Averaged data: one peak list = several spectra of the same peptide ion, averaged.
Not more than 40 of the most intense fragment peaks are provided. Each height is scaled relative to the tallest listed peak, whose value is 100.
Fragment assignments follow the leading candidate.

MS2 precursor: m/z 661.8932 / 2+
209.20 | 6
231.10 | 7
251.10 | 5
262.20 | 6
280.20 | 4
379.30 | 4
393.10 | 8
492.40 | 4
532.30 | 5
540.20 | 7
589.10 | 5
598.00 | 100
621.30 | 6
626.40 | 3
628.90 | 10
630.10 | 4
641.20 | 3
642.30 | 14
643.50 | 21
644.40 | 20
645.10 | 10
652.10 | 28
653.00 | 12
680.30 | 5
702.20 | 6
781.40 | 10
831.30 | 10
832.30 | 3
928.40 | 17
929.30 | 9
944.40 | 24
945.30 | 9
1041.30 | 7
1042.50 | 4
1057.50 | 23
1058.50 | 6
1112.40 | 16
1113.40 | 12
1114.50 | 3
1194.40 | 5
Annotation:
* 645.10 = y6
* 702.20 = y7
* 831.30 = y8
* 944.40 = y9
* 1057.50 = y10
* 598.00 = y11^2+
* 379.30 = b3
* 492.40 = b4
* 621.30 = b5
* 832.30 = y8 isotope
* 945.30 = y9 isotope
* 1058.50 = y10 isotope
Putative peptide: KHIIEGLNASLK - 99%
Modified residues: none
Formula: C59H103N17O17
Calculated mass: 1321.7718 Da
Source protein: Putative voltage-gated potassium channel subunit beta (SPCC965.06, O59826)
Position in protein: 113-124
Protein's organism: Schizosaccharomyces pombe
Order not fixed by the main ion series: L7-K12

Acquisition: The sample is from Schizosaccharomyces pombe. Fragmentation technique: CID. Fragments were measured at unit resolution, so match them within 0.5 m/z.